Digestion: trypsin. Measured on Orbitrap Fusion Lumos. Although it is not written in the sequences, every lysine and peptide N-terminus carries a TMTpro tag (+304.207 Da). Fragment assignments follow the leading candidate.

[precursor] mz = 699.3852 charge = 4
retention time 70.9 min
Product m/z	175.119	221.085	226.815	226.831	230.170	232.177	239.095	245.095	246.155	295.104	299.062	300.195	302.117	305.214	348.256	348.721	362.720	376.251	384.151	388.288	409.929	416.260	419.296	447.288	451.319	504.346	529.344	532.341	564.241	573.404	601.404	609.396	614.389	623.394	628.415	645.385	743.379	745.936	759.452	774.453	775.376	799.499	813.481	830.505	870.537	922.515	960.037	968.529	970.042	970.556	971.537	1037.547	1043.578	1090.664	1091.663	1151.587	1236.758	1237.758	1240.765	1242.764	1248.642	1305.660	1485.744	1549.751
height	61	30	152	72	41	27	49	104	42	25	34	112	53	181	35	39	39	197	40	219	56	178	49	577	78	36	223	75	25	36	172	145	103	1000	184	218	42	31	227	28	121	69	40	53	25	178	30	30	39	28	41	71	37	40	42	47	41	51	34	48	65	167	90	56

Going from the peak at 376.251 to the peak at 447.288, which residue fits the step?
A gap of 71.037 fits alanine (A), residue mass 71.037.

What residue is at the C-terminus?
Residue: arginine (R).

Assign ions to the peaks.
- y(1) +R, 175.119
- y(2) +A, 246.155
- y(4) +GL, 416.260
- y(5) +I, 529.344
- y(6) +V, 628.415
- y(7) +M, 759.452
- y(8) +Y, 922.515
- y(9) +D, 1037.547
- y(10) +N, 1151.587
- y(11) +P, 1248.642
- y(12) +G, 1305.660
- y(14) +PM(+15.99), 1549.751
- y(14)++, 775.376
- b(1) +A, 376.251
- b(2) +A, 447.288
- b(4) +PT, 645.385
- b(6) +PA, 813.481
- b(7)++ +K, 623.394
- y(14)-CH4SO, 1485.744
- y(14)-CH4SO++, 743.379
- b(7)-H2O++, 614.389
- a(1), 348.256
- a(2), 419.296
- int PM(+15.99), 245.095
- int PM(+15.99)G, 302.117
- int GPND, 384.151
- int AK, 504.346
- int PTPAK, 799.499
- intact tag, 305.214

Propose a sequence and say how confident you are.
AAPTPAKPM(+15.99)GPNDYMVIGLAR (0.99)

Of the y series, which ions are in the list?
y1, y2, y4, y5, y6, y7, y8, y9, y10, y11, y12 and y14.

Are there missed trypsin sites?
Missed sites: 0.

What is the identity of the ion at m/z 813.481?
That's b(6) at m/z 813.481, in other words the first 6 residues (AAPTPA), charge 1+.

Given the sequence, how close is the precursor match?
The mass error is -1.8 ppm, as the calculated m/z is 699.3864.